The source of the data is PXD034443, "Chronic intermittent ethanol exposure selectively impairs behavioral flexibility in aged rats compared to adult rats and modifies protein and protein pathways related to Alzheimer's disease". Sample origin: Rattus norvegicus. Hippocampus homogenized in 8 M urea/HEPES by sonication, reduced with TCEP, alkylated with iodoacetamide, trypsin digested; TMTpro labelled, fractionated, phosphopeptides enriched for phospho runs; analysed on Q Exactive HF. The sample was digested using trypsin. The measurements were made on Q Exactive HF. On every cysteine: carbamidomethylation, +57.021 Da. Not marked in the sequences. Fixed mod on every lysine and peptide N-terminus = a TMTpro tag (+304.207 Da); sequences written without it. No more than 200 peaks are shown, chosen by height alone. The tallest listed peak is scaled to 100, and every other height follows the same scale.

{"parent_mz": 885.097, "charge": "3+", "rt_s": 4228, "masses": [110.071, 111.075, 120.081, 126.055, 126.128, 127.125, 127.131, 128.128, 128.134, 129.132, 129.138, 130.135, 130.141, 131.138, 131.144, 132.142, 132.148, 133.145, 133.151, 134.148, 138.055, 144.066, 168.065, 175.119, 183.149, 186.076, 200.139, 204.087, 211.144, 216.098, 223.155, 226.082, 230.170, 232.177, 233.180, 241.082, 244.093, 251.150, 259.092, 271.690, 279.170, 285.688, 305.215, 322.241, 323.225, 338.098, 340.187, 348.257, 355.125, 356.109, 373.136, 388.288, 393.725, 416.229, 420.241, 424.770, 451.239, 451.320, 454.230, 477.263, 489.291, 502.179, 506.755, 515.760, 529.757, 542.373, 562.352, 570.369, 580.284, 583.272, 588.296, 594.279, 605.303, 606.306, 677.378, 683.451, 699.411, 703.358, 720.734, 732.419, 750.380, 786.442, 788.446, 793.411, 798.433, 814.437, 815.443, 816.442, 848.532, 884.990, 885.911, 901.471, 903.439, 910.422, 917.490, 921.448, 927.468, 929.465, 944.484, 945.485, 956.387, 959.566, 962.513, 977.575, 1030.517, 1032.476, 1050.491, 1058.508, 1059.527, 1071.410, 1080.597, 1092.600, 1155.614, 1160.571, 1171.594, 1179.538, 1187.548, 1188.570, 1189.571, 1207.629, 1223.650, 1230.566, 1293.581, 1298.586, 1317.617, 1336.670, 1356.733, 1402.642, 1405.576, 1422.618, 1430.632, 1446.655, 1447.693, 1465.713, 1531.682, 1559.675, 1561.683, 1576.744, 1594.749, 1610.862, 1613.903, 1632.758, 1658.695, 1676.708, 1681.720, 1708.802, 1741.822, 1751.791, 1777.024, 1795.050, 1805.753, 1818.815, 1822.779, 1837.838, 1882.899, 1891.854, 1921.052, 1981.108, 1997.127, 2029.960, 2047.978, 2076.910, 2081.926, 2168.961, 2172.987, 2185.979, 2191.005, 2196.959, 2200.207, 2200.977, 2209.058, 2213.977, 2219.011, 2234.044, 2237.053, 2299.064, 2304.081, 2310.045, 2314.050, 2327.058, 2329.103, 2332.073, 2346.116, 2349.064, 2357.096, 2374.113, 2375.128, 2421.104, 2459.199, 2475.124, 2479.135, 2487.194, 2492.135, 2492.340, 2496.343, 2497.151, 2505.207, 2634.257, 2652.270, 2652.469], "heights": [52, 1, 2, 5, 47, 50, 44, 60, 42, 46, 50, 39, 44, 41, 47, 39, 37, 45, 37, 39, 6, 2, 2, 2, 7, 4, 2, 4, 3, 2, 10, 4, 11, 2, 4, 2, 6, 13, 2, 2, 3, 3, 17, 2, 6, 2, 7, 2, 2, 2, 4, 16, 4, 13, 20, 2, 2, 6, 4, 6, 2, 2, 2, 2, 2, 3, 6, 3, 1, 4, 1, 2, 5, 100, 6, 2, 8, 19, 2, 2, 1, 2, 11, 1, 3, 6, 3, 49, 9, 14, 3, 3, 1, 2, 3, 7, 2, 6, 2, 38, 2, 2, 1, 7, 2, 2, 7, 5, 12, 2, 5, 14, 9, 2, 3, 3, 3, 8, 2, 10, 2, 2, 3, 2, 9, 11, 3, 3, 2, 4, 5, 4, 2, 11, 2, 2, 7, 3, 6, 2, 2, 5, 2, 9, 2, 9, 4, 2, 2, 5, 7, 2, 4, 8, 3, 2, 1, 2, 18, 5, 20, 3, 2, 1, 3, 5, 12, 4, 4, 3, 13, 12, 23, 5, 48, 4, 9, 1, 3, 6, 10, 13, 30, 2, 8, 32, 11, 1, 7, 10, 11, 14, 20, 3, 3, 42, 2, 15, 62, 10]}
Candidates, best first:
  DGEPIENEEEDDEKHIF (near certain)
Chemical formula: C102[13C]14H175N23[15N]4O43
Matched intensity: 65%
Bonds covered: 15 of 16
Protein's organism: Rattus norvegicus
Neutral mass: 2652.269 Da
Cleavage: one end was not made by the enzyme
Annotation: 110.071 (Imm-H); 111.075 (Imm-H iso1); 120.081 (Imm-F); 126.128 (tag reporter); 127.125 (tag reporter); 127.131 (tag reporter); 128.128 (tag reporter); 128.134 (tag reporter); 129.132 (tag reporter); 129.138 (tag reporter); 130.135 (tag reporter); 130.141 (tag reporter); 131.138 (tag reporter); 131.144 (tag reporter); 132.142 (tag reporter); 132.148 (tag reporter); 133.145 (tag reporter); 133.151 (tag reporter); 134.148 (tag reporter); 183.149 (PI-CO internal); 211.144 (PI internal); 216.098 (EN-CO internal); 223.155 (HI-CO internal); 226.082 (EN-H2O internal); 241.082 (EE-H2O internal); 244.093 (EN internal); 251.150 (HI internal); 259.092 (EE internal); 279.170 (y(2)); 305.215 (tag ion); 340.187 (EPI internal); 355.125 (ENE-H2O internal); 373.136 (ENE internal); 416.229 (y(3)); 420.241 (b(1)); 424.770 (y(4)(2+)); 454.230 (PIEN internal); 477.263 (b(2)); 489.291 (y(5)(2+)); 502.179 (ENEE internal); 542.373 (KH-CO internal); 562.352 (EK internal); 570.369 (KH internal); 583.272 (PIENE internal); 588.296 (b(3)-H2O); 606.306 (b(3)); 677.378 (DEK internal); 683.451 (KHI internal); 699.411 (EKH internal); 703.358 (b(4)); 788.446 (a(5)); 798.433 (b(5)-H2O); 814.437 (DEKH internal); 815.443 (DEKH internal iso1); 816.442 (b(5)); 848.532 (y(4)); 910.422 (y(12)-H2O(2+)); 917.490 (a(6)); 927.468 (b(6)-H2O); 945.485 (b(6)); 959.566 (y(5)-H2O); 977.575 (y(5)); 1059.527 (b(7)); 1092.600 (y(6)); 1160.571 (a(8)); 1179.538 (b(15)-NH3(2+)); 1188.570 (b(8)); 1189.571 (b(8) iso1); 1207.629 (y(7)); 1317.617 (b(9)); 1336.670 (y(8)); 1446.655 (b(10)); 1447.693 (y(9)-H2O); 1465.713 (y(9)); 1561.683 (b(11)); 1576.744 (y(10)-H2O); 1594.749 (y(10)); 1658.695 (b(12)-H2O); 1676.708 (b(12)); 1708.802 (y(11)); 1805.753 (b(13)); 1837.838 (y(12)); 2029.960 (y(14)-H2O); 2047.978 (y(14)); 2234.044 (y(16)); 2357.096 (b(15)-H2O)